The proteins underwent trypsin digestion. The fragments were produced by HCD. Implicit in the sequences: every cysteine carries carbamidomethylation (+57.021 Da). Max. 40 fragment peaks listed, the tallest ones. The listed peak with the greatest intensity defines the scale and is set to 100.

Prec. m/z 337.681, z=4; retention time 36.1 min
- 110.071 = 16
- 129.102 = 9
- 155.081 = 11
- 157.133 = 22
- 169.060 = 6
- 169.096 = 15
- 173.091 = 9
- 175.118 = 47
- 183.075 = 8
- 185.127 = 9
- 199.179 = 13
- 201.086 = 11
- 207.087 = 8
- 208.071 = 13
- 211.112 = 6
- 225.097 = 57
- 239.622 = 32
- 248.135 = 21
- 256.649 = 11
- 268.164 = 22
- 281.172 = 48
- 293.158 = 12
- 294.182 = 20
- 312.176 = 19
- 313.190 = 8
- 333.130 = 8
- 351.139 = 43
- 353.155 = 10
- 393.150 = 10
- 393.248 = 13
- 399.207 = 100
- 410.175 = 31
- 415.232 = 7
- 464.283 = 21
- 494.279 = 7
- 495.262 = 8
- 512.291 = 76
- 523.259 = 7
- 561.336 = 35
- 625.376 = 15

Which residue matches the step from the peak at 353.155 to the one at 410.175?
The match is glycine (G): gap 57.020, residue mass 57.021.

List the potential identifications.
SHQGLEALLSHR
Match confidence: confident

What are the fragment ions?
y3 399.21
y4 512.29
b2 225.10
y1 175.12
b4 410.18
int(AL-CO) 157.13
y4-NH3^2+ 248.14
y2 312.18
H immonium 110.07
y5 625.38
y4^2+ 256.65
int(EA) 201.09
b4-NH3 393.15
b3 353.16
int(AL) 185.13
int(EA-CO) 173.09
int(EA-H2O) 183.08
b2-H2O 207.09
y4-NH3 495.26
y5^2+ 313.19
b5 523.26
y4-H2O 494.28

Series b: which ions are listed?
b2, b3, b4 and b5.